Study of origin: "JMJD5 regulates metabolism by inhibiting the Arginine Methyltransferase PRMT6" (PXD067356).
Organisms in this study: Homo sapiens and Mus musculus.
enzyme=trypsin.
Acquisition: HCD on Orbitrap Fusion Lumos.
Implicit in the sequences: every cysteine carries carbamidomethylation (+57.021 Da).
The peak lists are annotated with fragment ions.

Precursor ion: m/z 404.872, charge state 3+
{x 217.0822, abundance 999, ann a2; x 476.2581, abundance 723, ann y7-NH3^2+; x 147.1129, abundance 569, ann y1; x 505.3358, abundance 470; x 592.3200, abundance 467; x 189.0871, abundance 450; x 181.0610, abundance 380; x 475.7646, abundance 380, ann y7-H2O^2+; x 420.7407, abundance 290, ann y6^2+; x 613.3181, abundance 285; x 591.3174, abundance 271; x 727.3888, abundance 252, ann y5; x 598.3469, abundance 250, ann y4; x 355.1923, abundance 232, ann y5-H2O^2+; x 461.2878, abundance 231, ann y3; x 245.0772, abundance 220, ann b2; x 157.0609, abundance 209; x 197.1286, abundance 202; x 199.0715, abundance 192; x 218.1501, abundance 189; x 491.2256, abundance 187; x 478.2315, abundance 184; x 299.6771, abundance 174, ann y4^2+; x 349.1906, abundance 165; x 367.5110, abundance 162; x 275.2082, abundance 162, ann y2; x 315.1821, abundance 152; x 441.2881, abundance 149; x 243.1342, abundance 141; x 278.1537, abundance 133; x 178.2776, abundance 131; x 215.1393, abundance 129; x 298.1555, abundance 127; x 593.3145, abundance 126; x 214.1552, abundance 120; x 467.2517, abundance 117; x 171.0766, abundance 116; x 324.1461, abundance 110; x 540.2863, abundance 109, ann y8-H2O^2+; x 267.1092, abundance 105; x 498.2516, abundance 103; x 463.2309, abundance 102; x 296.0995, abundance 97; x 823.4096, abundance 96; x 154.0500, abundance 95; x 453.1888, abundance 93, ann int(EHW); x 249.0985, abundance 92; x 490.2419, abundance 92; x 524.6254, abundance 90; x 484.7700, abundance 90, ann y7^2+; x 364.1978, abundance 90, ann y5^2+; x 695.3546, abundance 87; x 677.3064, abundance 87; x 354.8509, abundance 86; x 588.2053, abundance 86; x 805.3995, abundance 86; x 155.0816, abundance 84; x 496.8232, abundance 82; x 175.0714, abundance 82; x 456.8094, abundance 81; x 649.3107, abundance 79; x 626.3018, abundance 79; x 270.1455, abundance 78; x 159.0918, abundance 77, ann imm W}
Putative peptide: DEQIEHWKK [99%]
Calculated monoisotopic mass: 1211.5935 Da
Explained intensity: 41%
Order not shown by the fragments: D1-E2